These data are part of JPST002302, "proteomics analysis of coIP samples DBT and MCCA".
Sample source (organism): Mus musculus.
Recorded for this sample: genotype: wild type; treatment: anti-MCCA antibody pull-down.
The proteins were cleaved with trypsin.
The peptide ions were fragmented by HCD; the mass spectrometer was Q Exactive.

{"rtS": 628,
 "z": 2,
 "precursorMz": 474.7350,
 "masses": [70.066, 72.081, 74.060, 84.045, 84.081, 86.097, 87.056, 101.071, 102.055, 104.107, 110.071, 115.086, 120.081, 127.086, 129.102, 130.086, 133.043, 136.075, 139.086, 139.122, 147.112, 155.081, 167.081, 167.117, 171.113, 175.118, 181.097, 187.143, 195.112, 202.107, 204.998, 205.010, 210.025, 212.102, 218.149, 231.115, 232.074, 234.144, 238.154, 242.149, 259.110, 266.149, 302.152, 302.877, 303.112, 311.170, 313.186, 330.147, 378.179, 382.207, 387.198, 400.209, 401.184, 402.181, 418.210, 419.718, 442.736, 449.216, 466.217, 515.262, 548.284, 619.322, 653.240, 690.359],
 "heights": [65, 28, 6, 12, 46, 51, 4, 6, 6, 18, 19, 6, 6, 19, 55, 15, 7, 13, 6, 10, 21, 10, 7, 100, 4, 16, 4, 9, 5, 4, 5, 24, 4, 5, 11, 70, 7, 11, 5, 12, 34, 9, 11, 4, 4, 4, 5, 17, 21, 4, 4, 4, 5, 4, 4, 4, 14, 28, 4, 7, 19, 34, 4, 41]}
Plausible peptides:
* (fo)-MVAAVAC(cam)AK, 0.80
Neutral mass: 947.455 Da
Peak labels:
* 147.11 = y1
* 218.15 = y2
* 378.18 = y3
* 449.22 = y4
* 548.28 = y5
* 619.32 = y6
* 690.36 = y7
* 259.11 = b2
* 330.15 = b3
* 401.18 = b4
* 129.10 = y1-18
* 130.09 = y1-17
* 231.12 = a2
* 302.15 = a3
* 466.22 = parent-17(2+)
* 242.15 = int(VAA)
* 303.11 = int(AC(cam)A)
* 313.19 = int(AAVA)
* 402.18 = int(AVAC(cam))
* 72.08 = immonium V
* 84.08 = immonium K-17
* 133.04 = immonium C(cam)